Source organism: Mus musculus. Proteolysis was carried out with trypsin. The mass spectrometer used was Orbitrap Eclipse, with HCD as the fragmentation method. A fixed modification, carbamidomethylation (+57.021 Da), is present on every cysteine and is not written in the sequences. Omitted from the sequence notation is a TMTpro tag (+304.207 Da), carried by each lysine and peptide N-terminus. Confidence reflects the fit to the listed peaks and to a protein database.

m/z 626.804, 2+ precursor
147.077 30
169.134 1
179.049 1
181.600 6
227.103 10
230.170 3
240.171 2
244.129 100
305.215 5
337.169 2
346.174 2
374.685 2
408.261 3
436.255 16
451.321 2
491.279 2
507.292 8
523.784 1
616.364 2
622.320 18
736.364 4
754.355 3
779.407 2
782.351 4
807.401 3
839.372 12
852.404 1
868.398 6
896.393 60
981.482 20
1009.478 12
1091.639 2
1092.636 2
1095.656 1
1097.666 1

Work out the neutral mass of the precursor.
It is 1251.593 Da, since (m/z − 1.00728) × 2 gives that value.

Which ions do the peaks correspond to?
147.077: y1
244.129: y2
436.255: b1
507.292: b2
622.320: b3
782.351: b4
839.372: b5
896.393: b6
1009.478: b7
227.103: y2-NH3
408.261: a1
754.355: a4
868.398: a6
981.482: a7
305.215: cleaved tag

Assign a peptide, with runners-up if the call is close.
1. MADCGGLPQ, probability 0.99

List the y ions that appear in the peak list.
y1 and y2.

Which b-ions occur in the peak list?
b1, b2, b3, b4, b5, b6 and b7.

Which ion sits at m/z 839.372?
mz=839.372; ion=b5; description=the first 5 residues (MADCG), charge 1+